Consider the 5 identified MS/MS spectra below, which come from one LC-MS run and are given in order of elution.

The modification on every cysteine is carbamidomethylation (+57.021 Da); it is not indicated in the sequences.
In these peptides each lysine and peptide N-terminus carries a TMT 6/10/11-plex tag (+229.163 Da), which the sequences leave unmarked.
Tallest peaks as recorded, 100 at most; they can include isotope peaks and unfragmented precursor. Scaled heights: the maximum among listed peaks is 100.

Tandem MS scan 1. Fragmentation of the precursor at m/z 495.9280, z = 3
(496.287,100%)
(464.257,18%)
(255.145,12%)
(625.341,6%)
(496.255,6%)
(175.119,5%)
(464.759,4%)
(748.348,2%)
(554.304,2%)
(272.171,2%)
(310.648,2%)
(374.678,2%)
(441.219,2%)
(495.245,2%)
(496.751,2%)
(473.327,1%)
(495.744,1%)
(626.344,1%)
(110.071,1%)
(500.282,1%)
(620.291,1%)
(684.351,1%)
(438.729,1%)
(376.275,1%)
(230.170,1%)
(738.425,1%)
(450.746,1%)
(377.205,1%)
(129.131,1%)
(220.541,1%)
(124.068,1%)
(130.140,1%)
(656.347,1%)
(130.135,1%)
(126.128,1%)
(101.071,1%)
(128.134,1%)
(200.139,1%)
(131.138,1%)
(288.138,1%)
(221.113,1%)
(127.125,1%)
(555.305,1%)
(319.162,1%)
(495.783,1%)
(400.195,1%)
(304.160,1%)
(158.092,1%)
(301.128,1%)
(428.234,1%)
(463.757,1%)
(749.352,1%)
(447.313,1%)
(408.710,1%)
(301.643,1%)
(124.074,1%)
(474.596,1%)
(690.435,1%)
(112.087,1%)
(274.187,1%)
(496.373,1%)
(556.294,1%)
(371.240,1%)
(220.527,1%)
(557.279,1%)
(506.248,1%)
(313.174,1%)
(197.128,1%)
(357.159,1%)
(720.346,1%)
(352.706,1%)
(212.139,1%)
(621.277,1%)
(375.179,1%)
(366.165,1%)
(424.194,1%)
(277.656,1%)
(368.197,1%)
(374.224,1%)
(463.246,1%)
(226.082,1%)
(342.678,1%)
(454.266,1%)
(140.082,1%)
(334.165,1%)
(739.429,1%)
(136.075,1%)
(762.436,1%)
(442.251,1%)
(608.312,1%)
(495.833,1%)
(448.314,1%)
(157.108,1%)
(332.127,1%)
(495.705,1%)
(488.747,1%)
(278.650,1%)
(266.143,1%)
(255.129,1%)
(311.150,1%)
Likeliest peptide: M[Oxidation]ENQIALHER, 99%
Formula: C59[13C]4H105N18[15N]O20S
Intensity explained: 19%
Annotation:
175.119,y1
304.160,y2
441.219,y3
221.113,y3++
554.304,y4
277.656,y4++
625.341,y5
313.174,y5++
738.425,y6
377.205,b1
506.248,b2
620.291,b3
748.348,b4
157.108,y1-H2O
158.092,y1-NH3
424.194,y3-NH3
608.312,y5-NH3
442.251,b2-CH4SO
556.294,b3-CH4SO
684.351,b4-CH4SO
474.596,p-CH4SO+++
101.071,imm(Q)
110.071,imm(H)
112.087,imm(R-NH3)
230.170,cleaved tag
126.128,reporter ion
127.125,reporter ion
128.134,reporter ion
129.131,reporter ion
130.135,reporter ion
130.140,reporter ion
131.138,reporter ion
555.305,y4 13C
626.344,y5 13C
739.429,y6 13C
749.352,b4 13C

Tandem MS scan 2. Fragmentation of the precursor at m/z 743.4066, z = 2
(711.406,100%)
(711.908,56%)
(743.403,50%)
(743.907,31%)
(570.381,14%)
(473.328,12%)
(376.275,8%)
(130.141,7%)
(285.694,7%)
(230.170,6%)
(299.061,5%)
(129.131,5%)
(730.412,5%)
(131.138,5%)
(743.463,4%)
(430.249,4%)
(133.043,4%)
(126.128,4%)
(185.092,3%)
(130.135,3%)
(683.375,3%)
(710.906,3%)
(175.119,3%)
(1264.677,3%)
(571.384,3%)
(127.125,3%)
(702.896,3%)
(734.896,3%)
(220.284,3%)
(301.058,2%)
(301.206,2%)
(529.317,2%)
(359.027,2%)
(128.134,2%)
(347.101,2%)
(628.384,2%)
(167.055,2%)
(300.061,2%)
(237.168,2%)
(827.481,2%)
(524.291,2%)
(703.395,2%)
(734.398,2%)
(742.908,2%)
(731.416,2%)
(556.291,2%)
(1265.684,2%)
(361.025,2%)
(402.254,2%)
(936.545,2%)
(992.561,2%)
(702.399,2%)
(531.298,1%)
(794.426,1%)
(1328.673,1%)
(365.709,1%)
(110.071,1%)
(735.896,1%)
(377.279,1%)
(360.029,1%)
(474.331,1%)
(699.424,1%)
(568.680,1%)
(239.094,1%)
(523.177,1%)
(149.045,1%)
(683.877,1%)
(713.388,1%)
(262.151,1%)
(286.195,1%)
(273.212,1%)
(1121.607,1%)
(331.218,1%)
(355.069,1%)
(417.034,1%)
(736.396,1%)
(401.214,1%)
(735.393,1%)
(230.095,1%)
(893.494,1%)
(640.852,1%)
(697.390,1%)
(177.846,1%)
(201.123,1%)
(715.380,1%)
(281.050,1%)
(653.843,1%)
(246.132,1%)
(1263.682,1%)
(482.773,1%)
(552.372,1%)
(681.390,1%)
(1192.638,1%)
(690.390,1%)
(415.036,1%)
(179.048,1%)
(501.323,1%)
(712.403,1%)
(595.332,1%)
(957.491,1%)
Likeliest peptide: AEVVAQHM[Oxidation]ISR, 90%
Formula: C60[13C]4H109N18[15N]O19S
Intensity explained: 69%
Annotation:
175.119,y1
262.151,y2
957.491,y8
301.206,b1
430.249,b2
529.317,b3
628.384,b4
699.424,b5
827.481,b6
482.773,b7++
556.291,b8++
595.332,y5-CH4SO
794.426,y7-CH4SO
893.494,y8-CH4SO
992.561,y9-CH4SO
1121.607,y10-CH4SO
273.212,a1
402.254,a2
501.323,a3
711.406,p-CH4SO++
734.398,p-H2O++
734.896,p-NH3++
743.403,p++
110.071,imm(H)
230.170,cleaved tag
126.128,reporter ion
127.125,reporter ion
128.134,reporter ion
129.131,reporter ion
130.135,reporter ion
130.141,reporter ion
131.138,reporter ion
711.908,p-CH4SO++ 13C
712.403,p-CH4SO++ 13C2
735.393,p-NH3++ 13C
735.896,p-NH3++ 13C2
736.396,p-NH3++ 13C3
743.907,p++ 13C

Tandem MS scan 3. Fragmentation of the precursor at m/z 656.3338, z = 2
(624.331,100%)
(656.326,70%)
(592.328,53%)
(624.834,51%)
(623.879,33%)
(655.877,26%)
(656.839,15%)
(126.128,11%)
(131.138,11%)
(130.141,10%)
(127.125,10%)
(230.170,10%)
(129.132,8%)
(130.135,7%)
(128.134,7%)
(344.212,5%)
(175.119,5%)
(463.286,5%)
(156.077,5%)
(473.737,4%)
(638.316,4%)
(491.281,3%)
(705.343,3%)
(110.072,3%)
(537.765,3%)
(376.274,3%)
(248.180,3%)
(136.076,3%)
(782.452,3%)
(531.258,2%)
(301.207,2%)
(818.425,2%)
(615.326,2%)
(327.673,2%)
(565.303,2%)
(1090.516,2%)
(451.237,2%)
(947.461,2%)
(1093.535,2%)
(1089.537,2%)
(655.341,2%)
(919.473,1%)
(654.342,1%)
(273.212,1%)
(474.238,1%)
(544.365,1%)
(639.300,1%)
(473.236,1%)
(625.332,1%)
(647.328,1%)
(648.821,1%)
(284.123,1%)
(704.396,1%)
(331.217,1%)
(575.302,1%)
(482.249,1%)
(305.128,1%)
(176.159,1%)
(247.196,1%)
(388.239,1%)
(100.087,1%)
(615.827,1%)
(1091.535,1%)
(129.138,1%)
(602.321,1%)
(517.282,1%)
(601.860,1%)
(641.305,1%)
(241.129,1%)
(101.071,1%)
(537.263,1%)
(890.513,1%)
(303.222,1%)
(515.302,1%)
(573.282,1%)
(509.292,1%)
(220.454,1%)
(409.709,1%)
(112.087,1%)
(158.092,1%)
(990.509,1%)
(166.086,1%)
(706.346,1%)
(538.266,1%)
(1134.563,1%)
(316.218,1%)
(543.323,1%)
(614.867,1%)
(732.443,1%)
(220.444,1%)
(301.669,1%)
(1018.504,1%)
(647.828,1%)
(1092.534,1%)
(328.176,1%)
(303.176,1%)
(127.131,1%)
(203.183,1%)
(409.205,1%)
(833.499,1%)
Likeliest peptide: ASGMEITAM[Oxidation]R, 90%
Formula: C50[13C]4H95N14[15N]O18S2
Intensity explained: 46%
Annotation:
175.119,y1
301.207,b1
388.239,b2
705.343,b5
818.425,b6
919.473,b7
990.509,b8
158.092,y1-NH3
305.128,y2-NH3
543.323,y5-CH4SO
947.461,y9-CH4SO
273.212,a1
624.331,p-CH4SO++
647.328,p-H2O++
112.087,imm(R-NH3)
230.170,cleaved tag
126.128,reporter ion
127.125,reporter ion
127.131,reporter ion
128.134,reporter ion
129.132,reporter ion
129.138,reporter ion
130.135,reporter ion
130.141,reporter ion
131.138,reporter ion
624.834,p-CH4SO++ 13C
625.332,p-CH4SO++ 13C2
647.828,p-H2O++ 13C
706.346,b5 13C

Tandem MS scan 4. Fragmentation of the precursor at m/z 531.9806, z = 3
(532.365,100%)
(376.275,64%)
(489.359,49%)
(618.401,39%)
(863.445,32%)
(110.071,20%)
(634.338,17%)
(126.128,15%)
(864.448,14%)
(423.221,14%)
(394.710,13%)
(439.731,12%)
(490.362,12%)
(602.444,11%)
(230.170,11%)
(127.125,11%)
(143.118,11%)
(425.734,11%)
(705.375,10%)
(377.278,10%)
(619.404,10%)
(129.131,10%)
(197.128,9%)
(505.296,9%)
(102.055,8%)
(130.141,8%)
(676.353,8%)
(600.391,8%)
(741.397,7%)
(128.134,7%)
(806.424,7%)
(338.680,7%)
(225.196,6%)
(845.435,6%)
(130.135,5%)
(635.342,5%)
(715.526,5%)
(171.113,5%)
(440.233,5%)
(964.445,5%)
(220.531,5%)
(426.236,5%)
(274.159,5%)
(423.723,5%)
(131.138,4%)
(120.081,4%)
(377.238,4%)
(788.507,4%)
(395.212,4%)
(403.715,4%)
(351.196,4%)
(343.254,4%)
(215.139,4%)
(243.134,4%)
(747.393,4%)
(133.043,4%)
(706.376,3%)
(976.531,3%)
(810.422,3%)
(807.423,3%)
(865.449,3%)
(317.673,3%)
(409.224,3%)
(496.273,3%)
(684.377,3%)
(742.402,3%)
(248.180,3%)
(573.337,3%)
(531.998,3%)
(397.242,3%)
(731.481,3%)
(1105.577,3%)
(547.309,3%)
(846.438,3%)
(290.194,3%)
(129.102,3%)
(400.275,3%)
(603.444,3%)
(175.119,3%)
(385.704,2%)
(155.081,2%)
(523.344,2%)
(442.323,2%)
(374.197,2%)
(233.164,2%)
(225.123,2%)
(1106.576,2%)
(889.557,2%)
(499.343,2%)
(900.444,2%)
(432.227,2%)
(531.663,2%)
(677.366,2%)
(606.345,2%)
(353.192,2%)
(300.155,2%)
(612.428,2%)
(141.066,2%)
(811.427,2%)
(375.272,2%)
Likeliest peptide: FQEATGIELK, 99%
Formula: C67[13C]8H122N14[15N]2O21
Intensity explained: 55%
Annotation:
376.275,y1
489.359,y2
618.401,y3
731.481,y4
788.507,y5
889.557,y6
377.238,b1
505.296,b2
634.338,b3
705.375,b4
806.424,b5
863.445,b6
976.531,b7
1105.577,b8
600.391,y3-H2O
845.435,b6-H2O
606.345,a3
143.118,int(GI-CO)
171.113,int(GI)
215.139,int(IE-CO)
225.123,int(IE-H2O)
243.134,int(IE)
300.155,int(GIE)
102.055,imm(E)
120.081,imm(F)
230.170,cleaved tag
126.128,reporter ion
127.125,reporter ion
128.134,reporter ion
129.131,reporter ion
130.135,reporter ion
130.141,reporter ion
131.138,reporter ion
377.278,y1 13C
490.362,y2 13C
619.404,y3 13C
635.342,b3 13C
706.376,b4 13C
807.423,b5 13C
846.438,b6-H2O 13C
864.448,b6 13C
865.449,b6 13C2
1106.576,b8 13C

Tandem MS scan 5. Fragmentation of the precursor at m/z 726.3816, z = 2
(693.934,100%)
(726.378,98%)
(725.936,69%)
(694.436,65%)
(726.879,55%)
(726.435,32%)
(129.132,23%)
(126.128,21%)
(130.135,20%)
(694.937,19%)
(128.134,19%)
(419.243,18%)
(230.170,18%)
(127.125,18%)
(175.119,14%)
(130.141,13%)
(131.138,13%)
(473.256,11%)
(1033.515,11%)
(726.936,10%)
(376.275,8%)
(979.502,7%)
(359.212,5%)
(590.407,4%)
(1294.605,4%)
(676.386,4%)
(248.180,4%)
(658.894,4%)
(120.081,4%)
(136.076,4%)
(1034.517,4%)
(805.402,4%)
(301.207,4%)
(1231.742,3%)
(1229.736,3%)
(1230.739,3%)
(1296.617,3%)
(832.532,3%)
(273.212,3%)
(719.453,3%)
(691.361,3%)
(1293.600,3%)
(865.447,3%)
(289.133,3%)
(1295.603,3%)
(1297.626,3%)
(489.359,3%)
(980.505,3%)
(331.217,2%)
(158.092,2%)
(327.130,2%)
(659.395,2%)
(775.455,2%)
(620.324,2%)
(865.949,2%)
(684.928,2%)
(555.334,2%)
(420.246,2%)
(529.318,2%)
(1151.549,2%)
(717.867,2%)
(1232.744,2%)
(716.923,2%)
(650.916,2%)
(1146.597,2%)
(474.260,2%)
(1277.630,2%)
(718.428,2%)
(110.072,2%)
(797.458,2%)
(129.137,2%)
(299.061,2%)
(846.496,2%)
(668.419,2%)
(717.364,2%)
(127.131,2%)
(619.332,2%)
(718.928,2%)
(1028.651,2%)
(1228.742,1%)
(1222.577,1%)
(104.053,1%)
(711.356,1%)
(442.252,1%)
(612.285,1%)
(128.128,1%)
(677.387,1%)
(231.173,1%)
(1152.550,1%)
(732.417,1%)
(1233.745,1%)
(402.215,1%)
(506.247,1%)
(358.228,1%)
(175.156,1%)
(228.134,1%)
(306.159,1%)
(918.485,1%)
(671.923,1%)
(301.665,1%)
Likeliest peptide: AGDFANLDLMR, 99%
Formula: C60[13C]4H103N16[15N]O19S
Intensity explained: 50%
Annotation:
175.119,y1
306.159,y2
419.243,y3
979.502,y8
1151.549,y10
301.207,b1
358.228,b2
473.256,b3
620.324,b4
691.361,b5
805.402,b6
918.485,b7
1033.515,b8
1146.597,b9
1277.630,b10
158.092,y1-NH3
289.133,y2-NH3
402.215,y3-NH3
273.212,a1
717.867,p-NH3++
726.378,p++
104.053,imm(M)
120.081,imm(F)
230.170,cleaved tag
126.128,reporter ion
127.125,reporter ion
127.131,reporter ion
128.128,reporter ion
128.134,reporter ion
129.132,reporter ion
129.137,reporter ion
130.135,reporter ion
130.141,reporter ion
131.138,reporter ion
231.173,cleaved tag 13C
420.246,y3 13C
474.260,b3 13C
726.879,p++ 13C
980.505,y8 13C
1034.517,b8 13C
1152.550,y10 13C
Likely co-fragmented peptide: EM[Oxidation]LLETLK (2+), giving y1 376.275, y2 489.359, b2 506.247, y3 590.407, b3 619.332, y4 719.453, b4 732.417, y5 832.532

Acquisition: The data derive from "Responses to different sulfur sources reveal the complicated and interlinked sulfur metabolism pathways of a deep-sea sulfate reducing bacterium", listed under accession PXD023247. The sample material stems from Oceanidesulfovibrio marinus. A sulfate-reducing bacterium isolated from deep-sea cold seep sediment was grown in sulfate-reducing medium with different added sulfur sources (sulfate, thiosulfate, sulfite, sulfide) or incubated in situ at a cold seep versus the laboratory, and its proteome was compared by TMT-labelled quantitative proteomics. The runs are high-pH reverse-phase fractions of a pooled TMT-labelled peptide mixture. Conditions of this sample: run type: fraction series; strain: CS1; material: cells. Enzymatic digestion was performed using trypsin. Fragment spectra were generated by HCD and measured on Q Exactive Plus.